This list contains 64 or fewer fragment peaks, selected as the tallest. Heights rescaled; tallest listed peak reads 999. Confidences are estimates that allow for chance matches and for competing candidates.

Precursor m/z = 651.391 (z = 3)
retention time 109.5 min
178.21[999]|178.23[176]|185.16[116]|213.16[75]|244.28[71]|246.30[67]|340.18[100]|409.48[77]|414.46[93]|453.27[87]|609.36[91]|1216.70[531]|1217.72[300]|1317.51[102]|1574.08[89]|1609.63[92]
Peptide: VLAPELIPSILEK(gg)FIR, probability 0.60
Fragment annotation: 185.16 [a2], 213.16 [b2], 340.18 [internal-PEL], 1216.70 [y9]

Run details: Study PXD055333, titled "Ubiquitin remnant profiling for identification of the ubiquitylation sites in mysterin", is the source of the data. The sample analysed here came from Homo sapiens. Sample details: strain: HEK293T; material: cells; genotype: mysterin RING finger mutant (H4014N) overexpression; extract: K-ε-GG ubiquitin remnant peptide enrichment. Cleavage enzyme: trypsin. Fragment spectra were generated by HCD and measured on Orbitrap Fusion Lumos.